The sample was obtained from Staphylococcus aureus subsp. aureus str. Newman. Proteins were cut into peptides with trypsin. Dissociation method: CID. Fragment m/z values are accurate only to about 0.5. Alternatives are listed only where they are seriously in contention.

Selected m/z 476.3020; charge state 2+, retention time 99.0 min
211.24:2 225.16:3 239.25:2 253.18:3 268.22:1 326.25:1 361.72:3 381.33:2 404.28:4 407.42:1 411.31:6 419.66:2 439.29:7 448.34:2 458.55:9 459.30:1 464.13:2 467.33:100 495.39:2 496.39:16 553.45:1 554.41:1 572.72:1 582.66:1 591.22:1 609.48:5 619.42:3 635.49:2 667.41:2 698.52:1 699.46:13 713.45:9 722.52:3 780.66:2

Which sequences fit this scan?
{"QTLIDIIK(+8.01)": "confident, 99%"}

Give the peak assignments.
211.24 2 none
225.16 3 none
239.25 2 none
253.18 3 none
268.22 1 none
326.25 1 none
361.72 3 y6++
381.33 2 none
404.28 4 none
407.42 1 none
411.31 6 none
419.66 2 none
439.29 7 b4-NH3+
448.34 2 none
458.55 9 none
459.30 1 none
464.13 2 none
467.33 100 precursor-H2O++
495.39 2 none
496.39 16 y4+
553.45 1 none
554.41 1 none
572.72 1 none
582.66 1 none
591.22 1 none
609.48 5 y5+
619.42 3 none
635.49 2 none
667.41 2 none
698.52 1 none
699.46 13 none
713.45 9 none
722.52 3 y6+
780.66 2 none